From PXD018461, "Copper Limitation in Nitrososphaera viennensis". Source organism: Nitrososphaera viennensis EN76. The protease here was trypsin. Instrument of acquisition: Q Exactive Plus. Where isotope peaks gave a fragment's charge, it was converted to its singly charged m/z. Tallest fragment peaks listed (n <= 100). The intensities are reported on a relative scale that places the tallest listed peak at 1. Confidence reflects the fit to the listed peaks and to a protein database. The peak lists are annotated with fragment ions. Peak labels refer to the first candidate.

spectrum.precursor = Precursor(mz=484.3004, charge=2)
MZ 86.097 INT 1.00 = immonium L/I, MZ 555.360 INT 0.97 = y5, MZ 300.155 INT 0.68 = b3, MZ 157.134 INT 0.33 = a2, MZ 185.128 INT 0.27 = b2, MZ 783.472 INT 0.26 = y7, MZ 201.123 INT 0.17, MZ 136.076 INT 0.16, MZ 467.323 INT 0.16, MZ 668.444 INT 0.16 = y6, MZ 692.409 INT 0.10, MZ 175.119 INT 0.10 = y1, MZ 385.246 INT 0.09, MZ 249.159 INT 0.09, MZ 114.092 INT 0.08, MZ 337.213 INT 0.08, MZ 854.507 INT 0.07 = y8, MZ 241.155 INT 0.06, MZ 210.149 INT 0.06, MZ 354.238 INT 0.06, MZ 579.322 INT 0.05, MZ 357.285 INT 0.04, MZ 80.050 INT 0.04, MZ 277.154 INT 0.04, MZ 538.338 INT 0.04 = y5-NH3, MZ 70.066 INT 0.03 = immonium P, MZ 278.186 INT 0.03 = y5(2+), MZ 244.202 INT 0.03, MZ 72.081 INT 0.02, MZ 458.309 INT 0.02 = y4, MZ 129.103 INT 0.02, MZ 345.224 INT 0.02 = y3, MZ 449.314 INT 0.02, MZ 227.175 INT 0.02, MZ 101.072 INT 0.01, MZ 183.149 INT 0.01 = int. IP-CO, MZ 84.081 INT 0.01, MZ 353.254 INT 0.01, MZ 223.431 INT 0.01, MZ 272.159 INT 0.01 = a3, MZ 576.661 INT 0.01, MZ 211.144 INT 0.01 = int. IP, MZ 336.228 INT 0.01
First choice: LADIPIGIR
Est. probability: 99%
PTMs: none
Mass error: +0.0 ppm
Cleavages seen: 7 of 8
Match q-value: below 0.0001
Protein: Putative HAD-superfamily hydrolase, subfamily IIB (NVIE_012220, A0A060HJM1)
Position in protein: 231-239
Organism: Nitrososphaera viennensis
Observed mass: 966.586 Da
Order not fixed by the main ion series: G7-I8